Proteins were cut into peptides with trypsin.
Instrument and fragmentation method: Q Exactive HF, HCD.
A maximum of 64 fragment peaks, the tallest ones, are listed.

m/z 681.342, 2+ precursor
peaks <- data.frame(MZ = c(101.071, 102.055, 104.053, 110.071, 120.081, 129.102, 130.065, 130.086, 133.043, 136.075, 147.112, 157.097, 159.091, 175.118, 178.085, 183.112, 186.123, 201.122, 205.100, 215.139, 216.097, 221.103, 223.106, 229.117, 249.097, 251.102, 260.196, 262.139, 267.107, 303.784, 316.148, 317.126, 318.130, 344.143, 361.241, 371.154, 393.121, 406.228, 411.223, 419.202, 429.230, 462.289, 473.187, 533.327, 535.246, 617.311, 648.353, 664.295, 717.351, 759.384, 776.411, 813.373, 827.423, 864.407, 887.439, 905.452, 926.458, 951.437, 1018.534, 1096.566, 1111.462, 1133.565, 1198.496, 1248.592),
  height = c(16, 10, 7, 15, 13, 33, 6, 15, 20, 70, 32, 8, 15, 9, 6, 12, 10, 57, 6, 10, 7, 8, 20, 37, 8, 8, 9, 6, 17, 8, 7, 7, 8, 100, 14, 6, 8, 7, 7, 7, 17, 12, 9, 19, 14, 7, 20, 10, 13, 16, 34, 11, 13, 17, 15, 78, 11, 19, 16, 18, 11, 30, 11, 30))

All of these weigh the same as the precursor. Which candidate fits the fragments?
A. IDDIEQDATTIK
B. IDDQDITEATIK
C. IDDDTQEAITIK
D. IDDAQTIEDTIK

A, namely IDDIEQDATTIK. The number of matched b and y ions is 13 for A, 8 for B, 8 for C and 8 for D.

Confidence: secure
Annotation: 101.071 imm. Q, 102.055 imm. E, 129.102 y1-H2O, 130.086 y1-NH3, 147.112 y1, 201.122 a2, 215.139 TI internal, 229.117 b2, 260.196 y2, 316.148 a3, 344.143 b3, 361.241 y3, 462.289 y4, 473.187 DDIE internal, 533.327 y5, 648.353 y6, 759.384 y7-NH3, 776.411 y7, 887.439 y8-H2O, 905.452 y8, 1018.534 y9, 1133.565 y10, 1248.592 y11